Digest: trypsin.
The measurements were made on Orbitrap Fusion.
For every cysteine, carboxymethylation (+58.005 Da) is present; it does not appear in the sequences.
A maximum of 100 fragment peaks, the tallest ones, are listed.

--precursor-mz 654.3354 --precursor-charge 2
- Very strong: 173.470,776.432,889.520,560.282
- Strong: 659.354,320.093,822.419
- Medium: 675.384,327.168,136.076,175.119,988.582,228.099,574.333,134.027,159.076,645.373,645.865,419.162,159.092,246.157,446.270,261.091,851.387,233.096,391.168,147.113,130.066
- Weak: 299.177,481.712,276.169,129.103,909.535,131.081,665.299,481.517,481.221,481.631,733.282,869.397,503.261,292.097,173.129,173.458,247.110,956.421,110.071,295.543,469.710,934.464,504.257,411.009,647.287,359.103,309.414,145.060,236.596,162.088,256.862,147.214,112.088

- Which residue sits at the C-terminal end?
  It is arginine (R).

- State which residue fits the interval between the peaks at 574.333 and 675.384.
  Gap: 101.051 | Match: threonine (T) | Residue mass: 101.048

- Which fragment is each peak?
  175.119 -> y1, 276.169 -> y2, 446.270 -> y4, 574.333 -> y5, 675.384 -> y6, 776.432 -> y7, 889.520 -> y8, 988.582 -> y9, 159.076 -> b2, 320.093 -> b3, 419.162 -> b4, 131.081 -> a2, 292.097 -> a3, 391.168 -> a4, 112.088 -> imm(R-NH3)

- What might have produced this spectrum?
  SACVLTTQAVTR - 99%
Probable second peptide in the scan: NAHSATTWSGQYVGGAEAR/3 at m/z 654.97, with 246.157 -> y2, 481.221 -> b5, 503.261 -> y5, 560.282 -> y6, 659.354 -> y7, 822.419 -> y8, 869.397 -> b8, 956.421 -> b9